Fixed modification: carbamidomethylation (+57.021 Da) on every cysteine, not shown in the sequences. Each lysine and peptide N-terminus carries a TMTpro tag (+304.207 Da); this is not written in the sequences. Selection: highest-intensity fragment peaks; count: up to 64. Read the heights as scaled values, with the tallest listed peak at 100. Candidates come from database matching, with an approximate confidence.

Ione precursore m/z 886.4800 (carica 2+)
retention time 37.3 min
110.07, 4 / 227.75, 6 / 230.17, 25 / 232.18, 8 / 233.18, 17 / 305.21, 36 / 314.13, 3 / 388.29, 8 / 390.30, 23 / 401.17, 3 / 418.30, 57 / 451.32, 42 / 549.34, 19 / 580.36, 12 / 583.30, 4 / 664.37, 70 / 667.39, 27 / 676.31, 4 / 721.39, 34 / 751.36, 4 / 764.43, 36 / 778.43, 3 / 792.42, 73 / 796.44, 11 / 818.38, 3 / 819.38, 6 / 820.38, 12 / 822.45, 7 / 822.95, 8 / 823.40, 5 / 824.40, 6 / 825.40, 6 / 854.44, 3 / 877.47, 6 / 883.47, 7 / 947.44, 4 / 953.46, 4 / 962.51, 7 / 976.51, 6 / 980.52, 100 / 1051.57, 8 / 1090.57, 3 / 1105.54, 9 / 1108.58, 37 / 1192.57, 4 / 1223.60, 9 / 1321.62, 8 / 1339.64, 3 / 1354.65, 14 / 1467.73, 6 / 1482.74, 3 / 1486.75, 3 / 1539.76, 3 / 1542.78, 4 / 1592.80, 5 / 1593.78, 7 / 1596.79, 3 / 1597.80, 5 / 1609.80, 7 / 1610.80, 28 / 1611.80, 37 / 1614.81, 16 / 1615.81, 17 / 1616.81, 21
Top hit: LMDGAPSESEK, 0.90
Modified residues: only the fixed ones | Calculated monoisotopic mass: 1770.9319 Da | Precursor error: +7.6 ppm | Intensity explained: 68% | Bond coverage: 10 of 10 | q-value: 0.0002 | Protein: Histone-lysine N-methyltransferase SMYD3 (SMYD3, Q9H7B4) | Order not fixed by the main ion series: none
Annotation:
110.07, 4 n/a / 227.75, 6 n/a / 230.17, 25 n/a / 232.18, 8 n/a / 233.18, 17 n/a / 305.21, 36 intact tag / 314.13, 3 internal PSE / 388.29, 8 n/a / 390.30, 23 a1+ / 401.17, 3 internal PSES / 418.30, 57 b1+ / 451.32, 42 y1+ / 549.34, 19 b2+ / 580.36, 12 y2+ / 583.30, 4 n/a / 664.37, 70 b3+ / 667.39, 27 y3+ / 676.31, 4 n/a / 721.39, 34 b4+ / 751.36, 4 n/a / 764.43, 36 a5+ / 778.43, 3 y4-H2O+ / 792.42, 73 b5+ / 796.44, 11 y4+ / 818.38, 3 n/a / 819.38, 6 n/a / 820.38, 12 n/a / 822.45, 7 n/a / 822.95, 8 n/a / 823.40, 5 n/a / 824.40, 6 n/a / 825.40, 6 n/a / 854.44, 3 n/a / 877.47, 6 precursor-H2O++ / 883.47, 7 y5+ / 947.44, 4 n/a / 953.46, 4 n/a / 962.51, 7 y6-H2O+ / 976.51, 6 b7+ / 980.52, 100 y6+ / 1051.57, 8 y7+ / 1090.57, 3 y8-H2O+ / 1105.54, 9 b8+ / 1108.58, 37 y8+ / 1192.57, 4 b9+ / 1223.60, 9 y9+ / 1321.62, 8 b10+ / 1339.64, 3 n/a / 1354.65, 14 y10+ / 1467.73, 6 n/a / 1482.74, 3 n/a / 1486.75, 3 n/a / 1539.76, 3 n/a / 1542.78, 4 n/a / 1592.80, 5 n/a / 1593.78, 7 n/a / 1596.79, 3 n/a / 1597.80, 5 n/a / 1609.80, 7 n/a / 1610.80, 28 n/a / 1611.80, 37 n/a / 1614.81, 16 n/a / 1615.81, 17 n/a / 1616.81, 21 n/a

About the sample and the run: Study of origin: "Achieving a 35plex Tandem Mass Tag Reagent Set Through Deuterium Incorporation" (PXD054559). Source species: Homo sapiens. The study extends TMTpro isobaric tagging to a 35-plex set by adding deuterium-containing reporter variants, normalising non-deuterated and deuterated channels as separate sub-plexes joined by a bridge channel. The approach was applied to compare protein expression between human cell lines and to a cysteine chemoproteomics experiment for compounds binding Pin1 cysteine-113. Conditions of this sample: material: cells. The peptides come from proteins digested with trypsin. The data were collected using HCD fragmentation.